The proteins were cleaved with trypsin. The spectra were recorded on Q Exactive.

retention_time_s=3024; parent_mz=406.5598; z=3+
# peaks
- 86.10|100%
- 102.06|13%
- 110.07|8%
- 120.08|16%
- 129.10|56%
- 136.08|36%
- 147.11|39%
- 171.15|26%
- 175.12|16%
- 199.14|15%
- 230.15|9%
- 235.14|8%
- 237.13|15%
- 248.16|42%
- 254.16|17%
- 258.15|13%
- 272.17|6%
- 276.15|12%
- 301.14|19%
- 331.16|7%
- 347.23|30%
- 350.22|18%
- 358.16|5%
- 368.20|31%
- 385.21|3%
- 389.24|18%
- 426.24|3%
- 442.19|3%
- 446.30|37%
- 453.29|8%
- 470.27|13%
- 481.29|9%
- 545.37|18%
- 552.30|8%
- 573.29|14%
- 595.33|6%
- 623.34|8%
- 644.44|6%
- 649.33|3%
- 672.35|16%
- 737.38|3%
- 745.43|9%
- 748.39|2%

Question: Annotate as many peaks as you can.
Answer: imm L/I (86.10); imm E (102.06); y1-H2O+ (129.10); imm Y (136.08); y1+ (147.11); b2-NH3+ (237.13); b2+ (254.16); y2-H2O+ (258.15); y2+ (276.15); b3+ (368.20); y3+ (389.24); a4+ (453.29); b4+ (481.29); y4+ (552.30); b5+ (595.33); y5+ (623.34); b6-NH3+ (649.33); y6+ (737.38)

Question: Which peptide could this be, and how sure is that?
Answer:
#1 RPNLNAYLEK (very high)